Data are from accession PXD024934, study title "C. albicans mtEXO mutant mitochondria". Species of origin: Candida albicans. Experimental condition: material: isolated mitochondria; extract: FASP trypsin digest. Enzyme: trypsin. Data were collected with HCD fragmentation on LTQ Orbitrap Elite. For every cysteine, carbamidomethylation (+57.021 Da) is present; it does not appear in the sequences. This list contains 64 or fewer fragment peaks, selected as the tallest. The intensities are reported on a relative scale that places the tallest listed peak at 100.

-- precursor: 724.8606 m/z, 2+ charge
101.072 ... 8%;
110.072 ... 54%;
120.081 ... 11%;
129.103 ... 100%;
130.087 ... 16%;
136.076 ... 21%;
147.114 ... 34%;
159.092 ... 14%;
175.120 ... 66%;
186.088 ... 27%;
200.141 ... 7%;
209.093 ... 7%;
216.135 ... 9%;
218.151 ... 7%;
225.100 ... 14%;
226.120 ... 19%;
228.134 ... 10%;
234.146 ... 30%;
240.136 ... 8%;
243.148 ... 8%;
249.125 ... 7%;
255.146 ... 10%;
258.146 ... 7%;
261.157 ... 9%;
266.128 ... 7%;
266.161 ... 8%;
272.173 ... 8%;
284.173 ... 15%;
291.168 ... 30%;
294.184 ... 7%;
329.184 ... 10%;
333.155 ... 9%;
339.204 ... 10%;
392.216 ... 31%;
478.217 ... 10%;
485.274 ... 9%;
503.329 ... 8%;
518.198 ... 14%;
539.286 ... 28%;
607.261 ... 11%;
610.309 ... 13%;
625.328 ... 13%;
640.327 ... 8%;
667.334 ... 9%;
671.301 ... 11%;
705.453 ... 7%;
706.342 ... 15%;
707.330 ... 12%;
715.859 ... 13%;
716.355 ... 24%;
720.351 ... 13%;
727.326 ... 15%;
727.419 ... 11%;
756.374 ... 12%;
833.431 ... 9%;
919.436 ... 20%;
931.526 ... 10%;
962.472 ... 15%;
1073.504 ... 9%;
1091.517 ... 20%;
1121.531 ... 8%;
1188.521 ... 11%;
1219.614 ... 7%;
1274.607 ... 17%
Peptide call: WGFSGGRATHGTSK, less likely, 30% or SHGVDEAVESLKR plus a sodium ion in place of a proton (+21.982 Da), site not determined, less likely, 15%
The fragments do not clearly separate these candidates.
Matched peaks under the best match:
imm. H	110.072
imm. F	120.081
y1-H2O	129.103
y1-NH3	130.087
y1	147.114
imm. W	159.092
y2-H2O	216.135
y2	234.146
y4	392.216
b4	478.217
precursor-H2O(2+)	715.859
precursor-NH3(2+)	716.355